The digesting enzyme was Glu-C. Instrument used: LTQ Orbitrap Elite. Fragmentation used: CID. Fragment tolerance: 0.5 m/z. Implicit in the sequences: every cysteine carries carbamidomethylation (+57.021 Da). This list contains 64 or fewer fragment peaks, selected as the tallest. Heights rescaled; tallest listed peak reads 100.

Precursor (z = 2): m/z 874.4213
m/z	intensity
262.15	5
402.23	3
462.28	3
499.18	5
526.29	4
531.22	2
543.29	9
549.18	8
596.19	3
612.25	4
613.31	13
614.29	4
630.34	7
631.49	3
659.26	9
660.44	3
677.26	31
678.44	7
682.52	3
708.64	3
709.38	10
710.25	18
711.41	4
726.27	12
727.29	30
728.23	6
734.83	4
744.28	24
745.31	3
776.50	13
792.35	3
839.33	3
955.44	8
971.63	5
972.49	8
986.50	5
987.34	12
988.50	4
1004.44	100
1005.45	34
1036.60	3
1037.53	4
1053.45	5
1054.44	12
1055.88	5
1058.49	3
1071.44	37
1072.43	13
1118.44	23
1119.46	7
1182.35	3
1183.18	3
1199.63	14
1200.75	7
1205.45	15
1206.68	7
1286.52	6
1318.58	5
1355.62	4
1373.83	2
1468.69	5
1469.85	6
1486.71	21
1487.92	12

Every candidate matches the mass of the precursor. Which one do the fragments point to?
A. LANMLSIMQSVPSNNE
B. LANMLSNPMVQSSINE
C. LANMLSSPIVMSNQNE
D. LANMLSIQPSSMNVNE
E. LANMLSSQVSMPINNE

The peptide is LANMLSNPMVQSSINE (B). Match counts for b and y ions: 9 for A, 18 for B, 7 for C, 9 for D and 7 for E.

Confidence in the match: high
Ion assignments: 1004.44 y9; 1071.44 b10; 1005.45 y9 M+1; 677.26 y6; 727.29 b7-NH3; 744.28 b7; 1118.44 y10; 1486.71 b14; 1205.45 y11; 1199.63 b11; 613.31 b6-NH3; 776.50 y7; 1072.43 b10 M+1; 726.27 b7-H2O; 987.34 y9-NH3; 1054.44 b10-NH3; 543.29 b5; 659.26 y6-H2O; 955.44 b9-NH3; 972.49 b9; 549.18 y5; 1200.75 b11 M+1; 678.44 y6 M+1; 630.34 b6; 1119.46 y10 M+1; 728.23 b7-NH3 M+1; 1286.52 b12; 1468.69 b14-H2O; 1318.58 y12; 1053.45 b10-H2O; 986.50 y9-H2O; 262.15 y2; 1355.62 b13-H2O; 526.29 b5-NH3; 612.25 b6-H2O; 614.29 b6-NH3 M+1; 988.50 y9-NH3 M+1; 402.23 a4; 660.44 y6-H2O M+1; 745.31 b7 M+1; 462.28 y4; 631.49 b6 M+1; 531.22 y5-H2O